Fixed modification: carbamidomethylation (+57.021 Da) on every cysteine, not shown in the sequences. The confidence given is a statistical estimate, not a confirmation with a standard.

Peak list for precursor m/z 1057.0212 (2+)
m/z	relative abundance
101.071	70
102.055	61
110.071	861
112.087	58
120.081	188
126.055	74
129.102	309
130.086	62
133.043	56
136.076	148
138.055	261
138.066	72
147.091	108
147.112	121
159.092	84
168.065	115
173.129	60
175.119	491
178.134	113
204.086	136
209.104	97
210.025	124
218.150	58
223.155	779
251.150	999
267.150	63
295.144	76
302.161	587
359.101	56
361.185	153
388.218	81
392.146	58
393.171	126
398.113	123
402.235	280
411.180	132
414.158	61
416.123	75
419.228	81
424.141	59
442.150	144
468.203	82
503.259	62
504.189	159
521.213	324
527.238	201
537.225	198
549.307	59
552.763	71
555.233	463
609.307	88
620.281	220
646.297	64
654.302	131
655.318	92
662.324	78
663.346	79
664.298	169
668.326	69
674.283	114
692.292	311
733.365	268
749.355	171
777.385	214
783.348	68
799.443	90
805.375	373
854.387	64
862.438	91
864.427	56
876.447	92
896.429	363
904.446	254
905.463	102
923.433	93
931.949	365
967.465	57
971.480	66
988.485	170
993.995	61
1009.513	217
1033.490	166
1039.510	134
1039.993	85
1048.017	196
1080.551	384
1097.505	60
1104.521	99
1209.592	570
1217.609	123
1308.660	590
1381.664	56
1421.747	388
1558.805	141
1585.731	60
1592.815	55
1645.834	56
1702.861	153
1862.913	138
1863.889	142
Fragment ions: 175.119 = y(1) +R; 361.185 = y(3) +GE; 521.213 = y(4) +C; 620.281 = y(5) +V; 733.365 = y(6) +L; 896.429 = y(7) +Y; 1009.513 = y(8) +L; 1080.551 = y(9) +A; 1209.592 = y(10) +E; 1308.660 = y(11) +V; 1421.747 = y(12) +L; 1558.805 = y(13) +H; 1645.834 = y(14) +S; 1702.861 = y(15) +G; 931.949 = y(16)^2+ +C; 988.485 = y(17)^2+ +L; 251.150 = b(2) +HL; 411.180 = b(3) +C; 468.203 = b(4) +G; 555.233 = b(5) +S; 692.292 = b(6) +H; 805.375 = b(7) +L; 904.446 = b(8) +V; 1033.490 = b(9) +E; 1104.521 = b(10) +A; 552.763 = b(10)^2+; 1217.609 = b(11) +L; 609.307 = b(11)^2+; 1592.815 = b(14) +YLV; 504.189 = y(4)-17; 923.433 = y(16)-17^2+; 393.171 = b(3)-18; 537.225 = b(5)-18; 674.283 = b(6)-18; 223.155 = a(2); 527.238 = a(5); 664.298 = a(6); 777.385 = a(7); 876.447 = a(8); 1048.017 = precursor-18^2+; 442.150 = int CGSH; 102.055 = Imm-E; 110.071 = Imm-H; 112.087 = Imm-R-17; 133.043 = Imm-C(cam); 136.076 = Imm-Y
Best hit: HLCGSHLVEALYLVCGER - confident
PTMs: only the fixed ones
Formula: C91H145N27O27S2
Theoretical neutral mass: 2112.0245 Da
Intensity explained: 67%

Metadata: Species of origin: Homo sapiens. Ions fragmented via HCD.